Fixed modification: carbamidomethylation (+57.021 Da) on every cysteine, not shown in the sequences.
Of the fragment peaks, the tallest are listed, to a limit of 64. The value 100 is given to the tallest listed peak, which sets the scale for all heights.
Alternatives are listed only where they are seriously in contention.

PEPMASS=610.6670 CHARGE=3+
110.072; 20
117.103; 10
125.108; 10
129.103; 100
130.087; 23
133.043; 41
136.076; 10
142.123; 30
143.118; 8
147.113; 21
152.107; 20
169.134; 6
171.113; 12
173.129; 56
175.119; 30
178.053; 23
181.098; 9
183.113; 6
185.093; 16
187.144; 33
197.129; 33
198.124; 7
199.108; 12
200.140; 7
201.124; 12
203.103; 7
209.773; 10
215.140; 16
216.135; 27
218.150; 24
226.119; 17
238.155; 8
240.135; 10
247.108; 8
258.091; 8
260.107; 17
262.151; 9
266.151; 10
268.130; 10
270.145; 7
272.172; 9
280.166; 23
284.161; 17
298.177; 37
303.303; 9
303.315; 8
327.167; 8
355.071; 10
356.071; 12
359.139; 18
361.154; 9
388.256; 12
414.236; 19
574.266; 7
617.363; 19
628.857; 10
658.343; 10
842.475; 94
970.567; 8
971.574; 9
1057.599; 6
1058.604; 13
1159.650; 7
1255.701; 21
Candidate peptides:
1. LTTVCPTSKPQTQGLAK | near certain, 99%
Modifications: only the fixed ones
Theoretical neutral mass: 1828.9717 Da
Share of listed intensity explained: 50%
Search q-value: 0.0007
Protein: Proto-oncogene tyrosine-protein kinase Src (Src, P05480)
Position in protein: 243-259
Observed mass: 1828.979 Da
Peak labels:
m/z 129.103: y1-H2O
m/z 130.087: y1-NH3
m/z 133.043: imm. C(cam)
m/z 147.113: y1
m/z 187.144: a2
m/z 197.129: b2-H2O
m/z 200.140: y2-H2O
m/z 201.124: y2-NH3
m/z 215.140: b2
m/z 218.150: y2
m/z 298.177: b3-H2O
m/z 327.167: int PQT
m/z 359.139: int CPT
m/z 361.154: int TVC
m/z 388.256: y4
m/z 414.236: int PTSK
m/z 617.363: y6
m/z 842.475: y8
m/z 970.567: y9
m/z 971.574: y9 isotope
m/z 1057.599: y10
m/z 1255.701: y12

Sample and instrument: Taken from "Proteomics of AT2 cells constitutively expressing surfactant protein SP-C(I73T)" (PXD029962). Material from Mus musculus was analysed. The sample: strain: C57BL/6J; material: isolated lung alveolar type 2 cells; genotype: Sftpc I73T knock-in (I73T/CreERT). Protein cleavage by trypsin. Fragmentation: HCD; instrument: Q Exactive HF.